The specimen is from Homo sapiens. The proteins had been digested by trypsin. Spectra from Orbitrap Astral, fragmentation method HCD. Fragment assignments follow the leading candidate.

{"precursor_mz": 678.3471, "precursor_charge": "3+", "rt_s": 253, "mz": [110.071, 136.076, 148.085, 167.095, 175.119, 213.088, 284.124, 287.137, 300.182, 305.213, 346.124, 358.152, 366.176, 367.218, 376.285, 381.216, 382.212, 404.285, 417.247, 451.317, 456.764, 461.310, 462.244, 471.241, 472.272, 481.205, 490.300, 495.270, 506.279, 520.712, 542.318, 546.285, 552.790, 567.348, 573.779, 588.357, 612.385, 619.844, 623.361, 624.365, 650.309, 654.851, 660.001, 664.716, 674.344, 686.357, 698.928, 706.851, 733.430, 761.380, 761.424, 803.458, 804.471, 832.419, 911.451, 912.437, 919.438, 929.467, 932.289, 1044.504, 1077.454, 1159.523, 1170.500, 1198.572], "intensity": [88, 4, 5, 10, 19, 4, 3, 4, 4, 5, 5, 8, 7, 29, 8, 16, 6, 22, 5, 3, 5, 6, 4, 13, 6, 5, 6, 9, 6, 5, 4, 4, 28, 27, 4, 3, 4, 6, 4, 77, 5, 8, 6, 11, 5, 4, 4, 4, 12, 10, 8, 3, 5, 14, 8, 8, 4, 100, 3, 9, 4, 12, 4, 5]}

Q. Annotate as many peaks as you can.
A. 175.119 y1 | 417.247 y3 | 546.285 y4 | 674.344 y5 | 761.380 y6 | 832.419 y7 | 929.467 y8 | 1044.504 y9 | 1159.523 y10 | 404.285 b1 | 567.348 b2 | 624.365 b3 | 761.424 b4 | 381.216 b4++ | 495.270 b6++ | 552.790 b7++ | 287.137 y2-NH3 | 911.451 y8-H2O | 912.437 y8-NH3 | 376.285 a1 | 733.430 a4 | 213.088 DP internal | 284.124 DPA internal | 358.152 YGH internal | 366.176 HLD internal | 481.205 HLDD internal | 110.071 Imm-H | 136.076 Imm-Y | 305.213 tag ion

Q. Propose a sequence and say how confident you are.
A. [TMTpro]-VYGHLDDPASQEIER
ID confidence: near certain, 99%

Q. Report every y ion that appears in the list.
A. y1, y3, y4, y5, y6, y7, y8, y9 and y10.

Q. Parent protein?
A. Aconitate hydratase, mitochondrial (ACO2, Q99798), residues 70 to 84.

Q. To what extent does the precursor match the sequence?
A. m/z (calc) = 678.3468; error = +0.4 ppm.